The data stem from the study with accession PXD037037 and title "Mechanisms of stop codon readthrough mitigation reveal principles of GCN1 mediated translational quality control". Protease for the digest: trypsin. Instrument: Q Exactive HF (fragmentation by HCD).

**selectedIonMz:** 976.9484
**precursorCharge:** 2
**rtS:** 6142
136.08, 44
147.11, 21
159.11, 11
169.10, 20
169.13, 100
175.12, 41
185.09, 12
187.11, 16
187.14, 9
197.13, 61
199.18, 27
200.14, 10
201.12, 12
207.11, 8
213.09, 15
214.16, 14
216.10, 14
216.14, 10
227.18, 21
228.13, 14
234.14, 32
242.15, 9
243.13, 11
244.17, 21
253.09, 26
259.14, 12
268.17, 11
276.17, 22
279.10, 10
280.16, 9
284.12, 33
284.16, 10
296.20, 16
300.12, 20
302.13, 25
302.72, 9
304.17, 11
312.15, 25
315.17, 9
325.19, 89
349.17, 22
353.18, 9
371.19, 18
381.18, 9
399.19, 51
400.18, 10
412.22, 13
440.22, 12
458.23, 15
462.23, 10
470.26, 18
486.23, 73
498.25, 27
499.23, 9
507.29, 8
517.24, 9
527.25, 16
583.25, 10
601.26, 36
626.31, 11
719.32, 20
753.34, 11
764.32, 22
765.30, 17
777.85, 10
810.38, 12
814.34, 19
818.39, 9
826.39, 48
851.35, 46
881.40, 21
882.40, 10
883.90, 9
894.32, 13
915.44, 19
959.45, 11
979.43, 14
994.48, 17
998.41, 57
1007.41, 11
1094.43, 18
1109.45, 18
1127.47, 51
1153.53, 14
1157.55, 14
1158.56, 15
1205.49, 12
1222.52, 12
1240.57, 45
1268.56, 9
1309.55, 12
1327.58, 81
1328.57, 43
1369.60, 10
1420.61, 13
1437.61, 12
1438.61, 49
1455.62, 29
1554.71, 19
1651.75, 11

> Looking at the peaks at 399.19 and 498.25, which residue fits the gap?
The spacing comes out at 99.06. That corresponds to valine (V), residue mass 99.07.

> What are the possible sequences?
1. VSDPVQSLEFSYDHDSK - very high, 99%

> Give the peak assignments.
136.08 immonium Y
147.11 y1
159.11 a2
169.10 b2-H2O
169.13 int. PV-CO
185.09 int. DP-CO
187.11 b2
197.13 int. PV
200.14 int. VQ-CO
201.12 int. SL
213.09 int. DP
216.10 int. QS
216.14 y2-H2O
228.13 int. VQ
234.14 y2
243.13 int. LE
253.09 int. DH
279.10 int. YD
284.12 b3-H2O
300.12 int. SDP
302.13 b3
312.15 int. DPV
325.19 int. PVQ
349.17 y3
371.19 a4
381.18 b4-H2O
399.19 b4
440.22 int. DPVQ
458.23 int. QSLE
470.26 a5
486.23 y4
498.25 b5
583.25 y5-H2O
601.26 y5
626.31 b6
719.32 y12-H2O^2+
764.32 y6
777.85 y13^2+
826.39 y14^2+
851.35 y7
883.90 y15^2+
998.41 y8
1109.45 y9-H2O
1127.47 y9
1222.52 y10-H2O
1240.57 y10
1309.55 y11-H2O
1327.58 y11
1437.61 y12-H2O
1438.61 y12-NH3
1455.62 y12
1554.71 y13
1651.75 y14

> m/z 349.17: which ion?
The peak at m/z 349.17 is assigned to y3, which represents the last 3 residues (DSK), charge 1+.

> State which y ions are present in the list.
y1, y2, y3, y4, y5, y6, y7, y8, y9, y10, y11, y12, y13, y14 and y15.

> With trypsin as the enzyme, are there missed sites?
No missed cleavages.